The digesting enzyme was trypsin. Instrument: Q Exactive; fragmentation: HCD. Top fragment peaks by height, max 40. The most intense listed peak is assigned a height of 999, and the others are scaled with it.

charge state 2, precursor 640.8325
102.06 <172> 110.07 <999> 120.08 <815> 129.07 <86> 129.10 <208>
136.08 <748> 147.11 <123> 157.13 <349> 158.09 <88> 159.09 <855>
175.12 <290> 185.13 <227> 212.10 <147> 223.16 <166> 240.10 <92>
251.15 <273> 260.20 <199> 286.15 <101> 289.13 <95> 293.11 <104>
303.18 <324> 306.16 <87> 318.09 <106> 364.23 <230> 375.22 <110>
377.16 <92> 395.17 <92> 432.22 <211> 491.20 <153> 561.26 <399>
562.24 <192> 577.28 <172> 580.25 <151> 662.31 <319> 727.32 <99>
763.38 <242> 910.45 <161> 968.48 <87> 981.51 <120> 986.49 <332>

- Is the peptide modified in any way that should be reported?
  Yes, report deamidation on N8.

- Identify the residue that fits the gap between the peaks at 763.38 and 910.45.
  The spacing of 147.07 matches phenylalanine (F), whose residue mass is 147.07.

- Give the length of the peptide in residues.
  Residues: 11.

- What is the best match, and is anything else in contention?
  - ALWFSVSN(+0.98)DLK | very strong

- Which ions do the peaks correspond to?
  y1 = 147.11, y2 = 260.20, y3 = 375.22, y5 = 577.28, y7 = 763.38, y8 = 910.45, b2 = 185.13, y1-H2O = 129.10, a2 = 157.13, internal SN(+0.98)D = 318.09, imm. F = 120.08, imm. W = 159.09

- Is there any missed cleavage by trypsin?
  Zero.

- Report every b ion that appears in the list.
  b2.